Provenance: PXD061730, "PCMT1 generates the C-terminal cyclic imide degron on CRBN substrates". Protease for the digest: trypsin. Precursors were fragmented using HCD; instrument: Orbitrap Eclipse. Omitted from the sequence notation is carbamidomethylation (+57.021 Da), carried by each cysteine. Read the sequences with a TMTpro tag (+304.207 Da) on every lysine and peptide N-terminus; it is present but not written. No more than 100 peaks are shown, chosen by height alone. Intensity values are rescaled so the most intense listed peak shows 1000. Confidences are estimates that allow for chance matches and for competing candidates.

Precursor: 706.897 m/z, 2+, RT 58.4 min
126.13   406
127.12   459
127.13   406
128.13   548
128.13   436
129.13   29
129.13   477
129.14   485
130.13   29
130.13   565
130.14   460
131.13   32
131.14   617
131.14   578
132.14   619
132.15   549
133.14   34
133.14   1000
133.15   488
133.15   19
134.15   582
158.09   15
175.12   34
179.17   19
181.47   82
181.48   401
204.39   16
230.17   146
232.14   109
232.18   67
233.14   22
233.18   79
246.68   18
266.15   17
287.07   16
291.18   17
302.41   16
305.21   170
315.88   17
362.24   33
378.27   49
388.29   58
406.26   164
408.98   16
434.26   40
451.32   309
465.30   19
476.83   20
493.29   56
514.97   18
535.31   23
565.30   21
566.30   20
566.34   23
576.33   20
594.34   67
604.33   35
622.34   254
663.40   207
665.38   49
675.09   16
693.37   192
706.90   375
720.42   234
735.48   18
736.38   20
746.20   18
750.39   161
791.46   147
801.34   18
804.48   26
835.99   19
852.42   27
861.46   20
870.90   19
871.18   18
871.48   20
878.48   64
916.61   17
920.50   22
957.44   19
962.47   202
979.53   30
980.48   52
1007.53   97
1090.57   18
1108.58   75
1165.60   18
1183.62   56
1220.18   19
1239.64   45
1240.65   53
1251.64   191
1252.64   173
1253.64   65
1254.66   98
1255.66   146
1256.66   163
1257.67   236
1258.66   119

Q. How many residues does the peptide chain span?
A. The peptide is 8 residues long.

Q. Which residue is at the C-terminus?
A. Residue: lysine (K).

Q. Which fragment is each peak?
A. y1 451.32, y2 566.34, y3 663.40, y4 720.42, y5 791.46, y6 920.50, y7 1007.53, b1 406.26, b2 493.29, b3 622.34, b4 693.37, b5 750.39, b7 962.47, b3-H2O 604.33, a1 378.27, a2 465.30, a3 594.34, a4 665.38, prec^2 706.90, whole tag 305.21, reporter 126.13, reporter 127.12, reporter 127.13, reporter 128.13, reporter 128.13, reporter 129.13, reporter 129.13, reporter 129.14, reporter 130.13, reporter 130.13, reporter 130.14, reporter 131.13, reporter 131.14, reporter 131.14, reporter 132.14, reporter 132.15, reporter 133.14, reporter 133.14, reporter 133.15, reporter 133.15, reporter 134.15

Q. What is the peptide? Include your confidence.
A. TSEAGPDK - 0.99

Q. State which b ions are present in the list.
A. b1, b2, b3, b4, b5 and b7.

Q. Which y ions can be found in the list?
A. y1, y2, y3, y4, y5, y6 and y7.